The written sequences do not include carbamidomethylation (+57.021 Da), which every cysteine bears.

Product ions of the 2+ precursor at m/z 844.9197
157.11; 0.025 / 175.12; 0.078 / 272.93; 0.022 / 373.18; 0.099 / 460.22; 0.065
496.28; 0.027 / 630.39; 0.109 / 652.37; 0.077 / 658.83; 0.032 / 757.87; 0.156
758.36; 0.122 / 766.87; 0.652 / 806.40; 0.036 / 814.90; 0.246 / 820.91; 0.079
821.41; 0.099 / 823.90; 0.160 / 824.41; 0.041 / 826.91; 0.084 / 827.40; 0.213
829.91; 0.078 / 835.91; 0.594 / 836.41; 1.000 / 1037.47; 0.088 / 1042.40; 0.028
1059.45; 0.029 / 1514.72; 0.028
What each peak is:
- y1, 175.12
- y6, 630.39
- y8, 824.41
- y14++, 658.83
- y16++, 766.87
- b3, 373.18
- b4, 460.22
- b11, 1059.45
- b16, 1514.72
- b16++, 757.87
- y1-H2O, 157.11
- y16-NH3++, 758.36
- b11-NH3, 1042.40
- precursor-H2O++, 835.91
- precursor-NH3++, 836.41
Candidate: RSESPPGPGGDASLLAR plus a sodium ion in place of a proton (+21.982 Da), site not determined
Estimated confidence: possible

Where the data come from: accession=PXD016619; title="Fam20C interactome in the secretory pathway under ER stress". Source species: Homo sapiens. Conditions of this sample: strain: HepG2; material: cells; genotype: FLAG-tagged Fam20C overexpression; extract: anti-FLAG immunoprecipitation, in-gel digest. The digestion used trypsin. Precursors were fragmented using HCD; instrument: Q Exactive.